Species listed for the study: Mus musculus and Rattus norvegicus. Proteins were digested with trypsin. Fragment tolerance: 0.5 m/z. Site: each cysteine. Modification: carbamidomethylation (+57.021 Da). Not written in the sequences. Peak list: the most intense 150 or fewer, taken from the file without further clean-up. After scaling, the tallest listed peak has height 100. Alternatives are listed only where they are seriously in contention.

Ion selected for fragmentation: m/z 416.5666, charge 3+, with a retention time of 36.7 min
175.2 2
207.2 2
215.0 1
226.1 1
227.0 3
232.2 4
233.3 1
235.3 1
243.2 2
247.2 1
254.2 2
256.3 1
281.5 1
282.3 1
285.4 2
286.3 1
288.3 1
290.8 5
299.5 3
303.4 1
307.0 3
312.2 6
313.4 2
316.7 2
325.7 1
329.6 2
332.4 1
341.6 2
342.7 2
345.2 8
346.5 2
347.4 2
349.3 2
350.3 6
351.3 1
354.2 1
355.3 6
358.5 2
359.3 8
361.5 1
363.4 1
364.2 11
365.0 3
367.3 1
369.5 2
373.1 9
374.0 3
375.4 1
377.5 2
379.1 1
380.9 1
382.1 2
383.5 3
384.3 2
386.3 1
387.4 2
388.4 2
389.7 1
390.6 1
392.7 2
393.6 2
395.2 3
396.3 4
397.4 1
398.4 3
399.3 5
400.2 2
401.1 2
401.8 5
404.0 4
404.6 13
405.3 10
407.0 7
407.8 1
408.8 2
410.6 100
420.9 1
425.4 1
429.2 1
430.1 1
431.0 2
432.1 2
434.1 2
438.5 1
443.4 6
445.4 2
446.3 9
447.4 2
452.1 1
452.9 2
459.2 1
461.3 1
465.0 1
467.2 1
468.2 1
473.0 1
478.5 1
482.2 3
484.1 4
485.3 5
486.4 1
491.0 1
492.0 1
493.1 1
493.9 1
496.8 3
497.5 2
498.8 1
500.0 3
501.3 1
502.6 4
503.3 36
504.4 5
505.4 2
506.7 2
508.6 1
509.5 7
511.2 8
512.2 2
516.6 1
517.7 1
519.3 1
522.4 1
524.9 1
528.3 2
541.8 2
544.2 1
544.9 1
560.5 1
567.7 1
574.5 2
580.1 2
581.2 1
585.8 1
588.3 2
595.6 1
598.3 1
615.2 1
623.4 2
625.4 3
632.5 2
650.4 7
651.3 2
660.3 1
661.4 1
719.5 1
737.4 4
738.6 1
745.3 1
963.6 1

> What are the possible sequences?
RKPESFGTIGR
Confidence in the match: 0.99

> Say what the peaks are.
232.2 (y2) | 345.2 (y3) | 446.3 (y4) | 503.3 (y5) | 650.4 (y6) | 737.4 (y7) | 285.4 (b2) | 511.2 (b4) | 373.1 (b6^2+) | 401.8 (b7^2+) | 364.2 (b3-H2O or b6-H2O^2+) | 410.6 (prec-H2O^3+) | 447.4 (y4 iso1) | 504.4 (y5 iso1) | 512.2 (b4 iso1) | 651.3 (y6 iso1) | 738.6 (y7 iso1)

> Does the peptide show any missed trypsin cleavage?
The number of missed sites is 1: after R1.

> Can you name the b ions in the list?
b2, b4, b6 and b7.